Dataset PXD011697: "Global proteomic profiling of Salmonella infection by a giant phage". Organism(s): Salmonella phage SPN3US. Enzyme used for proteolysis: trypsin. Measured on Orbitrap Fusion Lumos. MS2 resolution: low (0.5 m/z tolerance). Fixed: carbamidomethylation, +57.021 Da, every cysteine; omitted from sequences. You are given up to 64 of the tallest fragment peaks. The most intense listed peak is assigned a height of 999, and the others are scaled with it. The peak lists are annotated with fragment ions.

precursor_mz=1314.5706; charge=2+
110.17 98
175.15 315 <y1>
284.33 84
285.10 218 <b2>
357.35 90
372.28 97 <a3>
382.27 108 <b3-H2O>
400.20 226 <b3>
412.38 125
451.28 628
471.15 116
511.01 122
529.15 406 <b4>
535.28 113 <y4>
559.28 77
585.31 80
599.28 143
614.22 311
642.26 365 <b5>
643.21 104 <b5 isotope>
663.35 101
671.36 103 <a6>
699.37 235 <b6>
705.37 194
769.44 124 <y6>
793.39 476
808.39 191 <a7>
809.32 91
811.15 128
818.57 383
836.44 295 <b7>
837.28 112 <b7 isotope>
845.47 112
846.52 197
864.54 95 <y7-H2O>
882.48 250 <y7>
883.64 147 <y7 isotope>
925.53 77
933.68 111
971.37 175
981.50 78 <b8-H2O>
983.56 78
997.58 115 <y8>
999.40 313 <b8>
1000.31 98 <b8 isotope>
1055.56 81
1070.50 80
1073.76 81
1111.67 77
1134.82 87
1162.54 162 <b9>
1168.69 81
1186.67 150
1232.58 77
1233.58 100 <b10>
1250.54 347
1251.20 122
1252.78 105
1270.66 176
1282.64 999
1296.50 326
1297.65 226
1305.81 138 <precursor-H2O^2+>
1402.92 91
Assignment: HFDEIGHYYANM[Oxidation]HDISFVNM[Oxidation]R (prob. 0.99)
Formula: C116H162N32O35S2; Calculated monoisotopic mass: 2627.1322 Da; Precursor error: -2.1 ppm; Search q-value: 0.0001; Measured neutral mass: 2627.127 Da; Order not shown by the fragments: H1-F2, N11-H13, S16-F17, V18-M20